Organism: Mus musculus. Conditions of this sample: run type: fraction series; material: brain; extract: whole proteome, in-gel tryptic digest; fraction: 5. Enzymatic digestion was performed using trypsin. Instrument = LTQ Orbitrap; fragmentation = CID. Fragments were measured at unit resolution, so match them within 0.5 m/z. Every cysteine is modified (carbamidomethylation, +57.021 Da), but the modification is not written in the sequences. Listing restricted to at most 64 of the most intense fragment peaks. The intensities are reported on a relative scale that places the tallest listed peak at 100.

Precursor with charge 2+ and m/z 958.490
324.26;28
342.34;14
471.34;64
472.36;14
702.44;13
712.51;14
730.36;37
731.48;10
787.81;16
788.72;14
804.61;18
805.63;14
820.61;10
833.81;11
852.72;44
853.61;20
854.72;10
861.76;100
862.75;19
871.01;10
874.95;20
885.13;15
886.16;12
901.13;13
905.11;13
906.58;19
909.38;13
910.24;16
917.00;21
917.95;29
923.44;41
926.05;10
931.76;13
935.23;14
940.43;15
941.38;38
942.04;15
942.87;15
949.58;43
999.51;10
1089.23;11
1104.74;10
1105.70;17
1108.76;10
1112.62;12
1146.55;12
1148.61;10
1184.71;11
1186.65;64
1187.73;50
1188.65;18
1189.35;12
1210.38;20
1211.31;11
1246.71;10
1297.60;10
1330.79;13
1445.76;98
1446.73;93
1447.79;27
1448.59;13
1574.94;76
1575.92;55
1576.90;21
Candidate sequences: {"HGFPYQPTALAFDPVQK": 0.99}
Molecular formula: C91H130N22O24; Share of listed intensity explained: 56%; Source protein: Syntaxin-binding protein 5-like (Stxbp5l, Q5DQR4); Position in protein: 66-82
Peaks accounted for: 324.26 b(3)-H2O; 342.34 b(3); 471.34 y(4); 472.36 y(4) isotope; 702.44 a(6); 712.51 b(6)-H2O; 730.36 b(6); 731.48 b(6) isotope; 804.61 y(7); 852.72 y(15)-H2O++; 861.76 y(15)++; 949.58 parent-H2O++; 999.51 b(9); 1112.62 b(10); 1186.65 y(11); 1187.73 y(11) isotope; 1330.79 b(12); 1445.76 b(13); 1446.73 b(13) isotope; 1574.94 y(14); 1575.92 y(14) isotope